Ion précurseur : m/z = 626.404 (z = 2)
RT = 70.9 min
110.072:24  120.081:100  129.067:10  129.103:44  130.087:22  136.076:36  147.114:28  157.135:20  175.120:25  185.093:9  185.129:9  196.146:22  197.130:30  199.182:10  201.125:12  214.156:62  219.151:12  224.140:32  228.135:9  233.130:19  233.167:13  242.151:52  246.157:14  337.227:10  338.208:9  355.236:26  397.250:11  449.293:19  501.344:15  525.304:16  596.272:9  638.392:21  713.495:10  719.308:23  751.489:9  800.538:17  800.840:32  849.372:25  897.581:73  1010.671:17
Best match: QLLPSLVQLLK
Estimated probability: 0.95
Close rivals: QLLPSIVQLLK, 0.05
I/L variants: identical fragment masses.
Mods: none
Elemental formula: C59H106N14O15
Monoisotopic mass: 1250.7962 Da
Observed mass: 1250.793 Da
Order not fixed by the main ion series: Q1-L2, P4-S5, L6-V7, Q8-L10
Marked peaks, assuming the first:
y1	147.114
y4	501.344
y6	713.495
y8	897.581
y8 2+	449.293
y9	1010.671
b2	242.151
b3	355.236
y1-H2O	129.103
y1-NH3	130.087
b2-H2O	224.140
b3-H2O	337.227
b3-NH3	338.208
a2	214.156
int(PS)	185.093
int(SL)	201.125
int(VQ)	228.135
int(PSLV)	397.250
int(PSLVQ)	525.304
int(PSLVQL)	638.392

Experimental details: Proteolytic enzyme: trypsin. Fragmentation | HCD.